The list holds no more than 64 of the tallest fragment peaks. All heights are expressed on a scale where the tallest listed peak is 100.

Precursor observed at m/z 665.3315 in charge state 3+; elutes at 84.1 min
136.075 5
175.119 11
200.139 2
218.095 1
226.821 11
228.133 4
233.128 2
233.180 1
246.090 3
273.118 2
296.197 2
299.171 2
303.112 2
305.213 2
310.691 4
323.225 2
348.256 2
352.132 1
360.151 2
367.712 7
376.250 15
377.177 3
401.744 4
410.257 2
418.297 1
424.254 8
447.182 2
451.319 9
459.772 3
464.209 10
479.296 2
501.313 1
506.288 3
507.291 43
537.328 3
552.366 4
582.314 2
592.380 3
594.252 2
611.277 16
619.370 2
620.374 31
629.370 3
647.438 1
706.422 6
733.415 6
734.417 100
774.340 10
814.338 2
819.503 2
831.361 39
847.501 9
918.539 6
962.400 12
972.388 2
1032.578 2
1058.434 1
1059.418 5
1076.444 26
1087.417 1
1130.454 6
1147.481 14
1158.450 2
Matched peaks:
175.119: y1 +R
377.177: y3 +SD
464.209: y4 +S
611.277: y5 +F
774.340: y6 +Y
831.361: y7 +G
962.400: y8 +M
1076.444: y9 +N
1147.481: y10 +A
376.250: b1 +(+304.21)-A
507.291: b2 +M
620.374: b3 +L
734.417: b4 +N
847.501: b5 +I
918.539: b6 +A
1032.578: b7 +N
273.118: y2-NH3
360.151: y3-NH3
447.182: y4-NH3
594.252: y5-NH3
814.338: y7-NH3
1058.434: y9-H2O
1059.418: y9-NH3
1130.454: y10-NH3
348.256: a1
479.296: a2
592.380: a3
706.422: a4
819.503: a5
200.139: internal LN-CO
218.095: internal NM-CO
228.133: internal LN
246.090: internal NM
299.171: internal NIA
303.112: internal NMG
352.132: internal MGY
136.075: immonium Y
305.213: cleaved tag
Candidate sequences:
1. (+304.21)-AMLNIANMGYFSSDR [99%]
Modified residues: a TMTpro tag on the N-terminus
Error: +0.2 ppm
Bonds covered: 13 of 14
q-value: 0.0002
Observed mass: 1992.973 Da
Stretches of unproven order: S13-D14

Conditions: Digestion was done with trypsin. Spectrometer: Orbitrap Fusion Lumos.